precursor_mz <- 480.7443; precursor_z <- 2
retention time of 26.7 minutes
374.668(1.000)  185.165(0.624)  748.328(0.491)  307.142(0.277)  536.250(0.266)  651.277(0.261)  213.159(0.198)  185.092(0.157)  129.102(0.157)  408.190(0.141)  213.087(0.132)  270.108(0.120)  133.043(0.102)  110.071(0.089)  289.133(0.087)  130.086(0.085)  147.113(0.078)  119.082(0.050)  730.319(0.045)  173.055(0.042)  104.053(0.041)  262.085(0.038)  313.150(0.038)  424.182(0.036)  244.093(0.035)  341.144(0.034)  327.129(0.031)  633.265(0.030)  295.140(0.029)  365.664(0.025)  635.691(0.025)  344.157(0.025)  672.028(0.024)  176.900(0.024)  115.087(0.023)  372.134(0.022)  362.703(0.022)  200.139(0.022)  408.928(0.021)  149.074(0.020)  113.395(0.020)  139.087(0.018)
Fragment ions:
y1	147.113
y2	307.142
y3	408.190
y5	536.250
y6	651.277
y7	748.328
y7^2	374.668
b2	213.159
y1-H2O	129.102
y1-NH3	130.086
y2-H2O	289.133
y6-H2O	633.265
y7-H2O	730.319
y7-H2O^2	365.664
a2	185.165
internal DG	173.055
internal PD-CO	185.092
internal PD	213.087
internal DGA	244.093
internal TC[+57.0215]	262.085
internal PDG	270.108
internal PDGA	341.144
imm C(cam)	133.043
Ranking: {"LVPDGATC[+57.0215]K": 0.99}
Modified residues: carbamidomethylation on C8; Chemical formula: C40H69N11O14S; Monoisotopic mass: 959.4746 Da; Error: -0.6 ppm; Bonds covered: 6 of 8; Observed mass: 959.474 Da; Order taken from the database: L1-V2, G5-A6

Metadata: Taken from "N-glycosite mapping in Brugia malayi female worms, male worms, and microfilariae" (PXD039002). Taxon: Brugia malayi. The proteins were cleaved with trypsin. Measured on Q Exactive (HCD).